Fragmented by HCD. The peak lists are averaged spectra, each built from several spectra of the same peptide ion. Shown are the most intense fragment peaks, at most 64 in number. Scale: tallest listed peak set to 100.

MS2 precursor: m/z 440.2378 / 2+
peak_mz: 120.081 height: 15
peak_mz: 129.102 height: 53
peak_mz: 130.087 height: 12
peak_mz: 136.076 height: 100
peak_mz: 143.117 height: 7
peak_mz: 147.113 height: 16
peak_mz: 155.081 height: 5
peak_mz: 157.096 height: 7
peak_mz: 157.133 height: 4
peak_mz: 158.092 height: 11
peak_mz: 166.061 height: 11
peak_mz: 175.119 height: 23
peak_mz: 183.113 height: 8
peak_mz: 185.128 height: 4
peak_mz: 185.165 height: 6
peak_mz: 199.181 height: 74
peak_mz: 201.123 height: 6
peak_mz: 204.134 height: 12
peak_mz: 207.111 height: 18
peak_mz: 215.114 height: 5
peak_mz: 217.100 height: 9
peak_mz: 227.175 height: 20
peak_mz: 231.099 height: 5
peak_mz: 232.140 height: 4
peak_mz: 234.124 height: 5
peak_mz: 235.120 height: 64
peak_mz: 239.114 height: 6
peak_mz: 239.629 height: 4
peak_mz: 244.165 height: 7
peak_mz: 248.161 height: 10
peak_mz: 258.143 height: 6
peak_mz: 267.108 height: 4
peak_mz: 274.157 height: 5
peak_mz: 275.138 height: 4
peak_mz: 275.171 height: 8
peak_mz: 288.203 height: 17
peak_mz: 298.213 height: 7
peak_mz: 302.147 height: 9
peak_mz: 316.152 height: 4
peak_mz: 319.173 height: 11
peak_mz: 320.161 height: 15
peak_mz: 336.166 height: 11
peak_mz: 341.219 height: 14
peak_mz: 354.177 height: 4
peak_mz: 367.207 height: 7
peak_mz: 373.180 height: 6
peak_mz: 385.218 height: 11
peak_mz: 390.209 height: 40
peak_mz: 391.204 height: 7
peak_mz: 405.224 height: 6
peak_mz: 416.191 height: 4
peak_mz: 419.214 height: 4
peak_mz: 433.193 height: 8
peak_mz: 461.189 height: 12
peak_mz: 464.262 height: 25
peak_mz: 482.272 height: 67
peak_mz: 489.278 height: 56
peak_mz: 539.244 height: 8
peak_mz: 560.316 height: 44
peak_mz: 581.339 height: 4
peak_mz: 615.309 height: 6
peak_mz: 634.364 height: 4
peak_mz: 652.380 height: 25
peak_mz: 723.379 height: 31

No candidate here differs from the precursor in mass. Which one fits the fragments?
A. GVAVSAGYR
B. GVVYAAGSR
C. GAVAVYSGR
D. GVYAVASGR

Option D, GVYAVASGR. The b and y ion matches total 3 for A, 6 for B, 3 for C and 9 for D.

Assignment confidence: 99%
Identified fragments: Imm-Y = 136.08; y5 = 489.28; a2 = 129.10; y6 = 560.32; y4 = 390.21; y7 = 723.38; y1 = 175.12; b3 = 320.16; y3 = 319.17; y1-NH3 = 158.09; b3-H2O = 302.15; b2 = 157.10; internal VAS = 258.14; y2-NH3 = 215.11; y2 = 232.14